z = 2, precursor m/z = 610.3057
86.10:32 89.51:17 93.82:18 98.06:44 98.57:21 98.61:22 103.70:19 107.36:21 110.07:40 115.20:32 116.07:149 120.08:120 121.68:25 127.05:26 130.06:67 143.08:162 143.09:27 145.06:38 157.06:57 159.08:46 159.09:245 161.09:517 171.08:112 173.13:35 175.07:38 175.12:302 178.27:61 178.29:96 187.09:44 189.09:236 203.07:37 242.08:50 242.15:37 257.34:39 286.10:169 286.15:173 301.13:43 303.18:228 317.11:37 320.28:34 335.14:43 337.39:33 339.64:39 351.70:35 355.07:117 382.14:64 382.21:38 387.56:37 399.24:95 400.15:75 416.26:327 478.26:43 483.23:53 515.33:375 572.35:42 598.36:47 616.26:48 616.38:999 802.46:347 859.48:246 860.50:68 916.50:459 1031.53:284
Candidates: {"TSDGGWTVIQR": "firm, 99%"}
Mods: none
Chemical formula: C52H82N16O18
Precursor mass error: -2.0 ppm
Bond coverage: 9 of 10
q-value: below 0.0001
Protein match: Angiopoietin-related protein 4 (ANGPTL4, Q9BY76)
Protein's organism: Homo sapiens
Measured neutral mass: 1218.597 Da
Peptide ends: one end was not made by the enzyme
Annotated peaks: 86.10 -> immonium L/I, 159.09 -> immonium W, 161.09 -> a2, 171.08 -> b2-H2O, 175.07 -> int(SD-CO), 175.12 -> y1, 189.09 -> b2, 203.07 -> int(SD), 242.15 -> int(IQ), 286.10 -> b3-H2O, 286.15 -> y2-NH3, 301.13 -> int(GGW), 303.18 -> y2, 317.11 -> int(SDGG), 399.24 -> y3-NH3, 416.26 -> y3, 515.33 -> y4, 598.36 -> y5-H2O, 616.38 -> y5, 802.46 -> y6, 859.48 -> y7, 916.50 -> y8, 1031.53 -> y9

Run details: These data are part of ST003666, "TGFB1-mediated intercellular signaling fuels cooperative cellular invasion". Sample source (organism): Homo sapiens. The sample: material: conditioned medium; strain: leader subpopulation. Proteolysis was carried out with trypsin. Spectra were recorded on Thermo Orbitrap Fusion Lumos Tribrid using HCD fragmentation.